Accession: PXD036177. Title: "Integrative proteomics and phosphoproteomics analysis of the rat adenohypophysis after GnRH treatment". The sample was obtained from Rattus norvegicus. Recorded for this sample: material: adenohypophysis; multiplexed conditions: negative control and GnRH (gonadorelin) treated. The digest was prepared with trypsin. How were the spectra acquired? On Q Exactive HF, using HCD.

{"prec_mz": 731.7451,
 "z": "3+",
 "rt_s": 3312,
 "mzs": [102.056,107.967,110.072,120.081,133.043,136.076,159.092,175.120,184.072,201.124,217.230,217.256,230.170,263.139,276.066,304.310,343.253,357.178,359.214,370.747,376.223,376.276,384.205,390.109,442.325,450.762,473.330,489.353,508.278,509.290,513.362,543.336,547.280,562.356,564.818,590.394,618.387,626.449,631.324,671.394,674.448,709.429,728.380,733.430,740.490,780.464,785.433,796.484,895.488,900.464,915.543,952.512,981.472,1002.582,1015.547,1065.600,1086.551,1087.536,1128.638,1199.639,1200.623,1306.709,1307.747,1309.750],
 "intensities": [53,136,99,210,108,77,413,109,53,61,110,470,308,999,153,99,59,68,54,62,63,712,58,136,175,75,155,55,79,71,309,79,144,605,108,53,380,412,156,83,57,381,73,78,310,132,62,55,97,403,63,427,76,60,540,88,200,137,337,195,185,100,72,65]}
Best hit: [+229.1629]-LVALNC[+57.0215]DLIGDAFWK[+229.1629] - confident
Formula: C96[13C]8H163N21[15N]2O26S; Precursor error: +3.0 ppm; From protein: Probable tRNA(His) guanylyltransferase (Thg1l, Q5M965); Neutral mass: 2192.213 Da; Order not fixed by the main ion series: C6-D7
Assignments: imm. F = 120.081, imm. C(cam) = 133.043, imm. W = 159.092, tag ion = 230.170, int(C[+57.0215]D) = 276.066, b1 = 343.253, int(IGDA) = 357.178, y1 = 376.276, int(NC[+57.0215]D) = 390.109, b2 = 442.325, b3 = 513.362, y2 = 562.356, b4 = 626.449, y3 = 709.429, b5 = 740.490, y4 = 780.464, y5 = 895.488, y6 = 952.512, b7 = 1015.547, y7 = 1065.600, b8 = 1128.638